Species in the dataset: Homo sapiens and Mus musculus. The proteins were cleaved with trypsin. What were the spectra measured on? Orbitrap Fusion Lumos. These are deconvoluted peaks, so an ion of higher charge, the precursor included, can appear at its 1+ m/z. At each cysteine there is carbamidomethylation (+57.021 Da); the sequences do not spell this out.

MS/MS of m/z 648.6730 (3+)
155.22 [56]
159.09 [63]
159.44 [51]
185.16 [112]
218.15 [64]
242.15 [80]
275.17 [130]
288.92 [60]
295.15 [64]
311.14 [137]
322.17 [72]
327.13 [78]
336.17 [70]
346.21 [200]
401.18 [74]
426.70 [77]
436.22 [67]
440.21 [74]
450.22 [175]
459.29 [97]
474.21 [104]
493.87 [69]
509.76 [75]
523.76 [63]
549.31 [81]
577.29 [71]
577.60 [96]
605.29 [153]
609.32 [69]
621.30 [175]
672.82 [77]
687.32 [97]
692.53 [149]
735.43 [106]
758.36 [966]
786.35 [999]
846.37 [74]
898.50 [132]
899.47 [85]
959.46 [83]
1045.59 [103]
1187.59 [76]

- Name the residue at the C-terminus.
  Lysine [K].

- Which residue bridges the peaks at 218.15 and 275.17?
  Observed 57.02, residue mass 57.02, matched to glycine (G).

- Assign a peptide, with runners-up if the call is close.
  1) DERTFHIFYYLLAGAK (0.99)

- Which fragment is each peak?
  218.15 = y_2, 242.15 = int LAG, 275.17 = y_3, 311.14 = int FY, 327.13 = int YY, 346.21 = y_4, 401.18 = b_3, 450.22 = b_7++, 459.29 = y_5, 523.76 = b_8++, 605.29 = b_9++, 735.43 = y_7, 758.36 = a_6, 786.35 = b_6, 898.50 = y_8